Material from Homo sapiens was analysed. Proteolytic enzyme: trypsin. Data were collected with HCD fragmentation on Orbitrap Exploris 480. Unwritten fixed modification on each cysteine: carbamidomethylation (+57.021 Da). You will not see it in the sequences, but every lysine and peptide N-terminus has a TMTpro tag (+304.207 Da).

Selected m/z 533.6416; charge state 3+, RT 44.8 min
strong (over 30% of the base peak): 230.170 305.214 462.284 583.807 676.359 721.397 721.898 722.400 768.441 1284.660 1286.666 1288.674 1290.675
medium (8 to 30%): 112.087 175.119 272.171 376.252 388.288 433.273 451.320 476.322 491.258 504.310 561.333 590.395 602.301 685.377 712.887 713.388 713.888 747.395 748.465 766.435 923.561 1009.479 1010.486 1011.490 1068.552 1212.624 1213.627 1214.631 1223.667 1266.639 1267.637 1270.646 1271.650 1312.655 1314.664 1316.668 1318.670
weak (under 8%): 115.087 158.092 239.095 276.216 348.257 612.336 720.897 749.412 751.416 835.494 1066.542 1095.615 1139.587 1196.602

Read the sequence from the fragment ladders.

For precursor m/z 533.6416 and charge 3+: neutral mass 1597.903 Da.

In the y series, reading runs from the C-terminus and begins at water plus a proton (19.018):
y1 451.320: +432.302 = K(+304.21)
y ion 923.561: +472.241 = unidentified residues
y ion 1095.615: +172.054 = a gap that may be D + G (this step gives no order)
y ion 1223.667: +128.052 = a gap that may be Q, or A + G (this step gives no order)
Step from the last y ion to MH+: 375.24 = A with the terminal +304.21

b series, reading in from the N-terminus, initial value a proton (1.007):
b1 376.252: +375.245 = A with the terminal +304.21
b2 433.273: +57.021 = G
b3 504.310: +71.037 = A
b4 561.333: +57.023 = G
b5 676.359: +115.026 = D
b6 747.395: +71.036 = A

Given the precursor mass, the b ion at 747.395 and the y ion at 451.320 break bonds that are 401.20 apart: unidentified residues

Together the steps give AGAGDA<401.20>K, with each open stretch written as its mass.

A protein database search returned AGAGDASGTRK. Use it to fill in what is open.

401.20: SGTR, 401.202 by calculation
Calculated mass 1597.903 Da; observed 1597.903 Da.

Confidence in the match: secure
Marked peaks: {"Imm-R-NH3": 112.087, "tag ion": 305.214, "a1": 348.257, "b1": 376.252, "b2": 433.273, "y1": 451.320, "y6++": 462.284, "b3": 504.310, "b4": 561.333, "y2-NH3": 590.395, "y10++": 612.336, "b5": 676.359, "b6": 747.395, "y4-NH3": 748.465, "y5-NH3": 835.494, "y6": 923.561, "y8": 1095.615, "y10": 1223.667}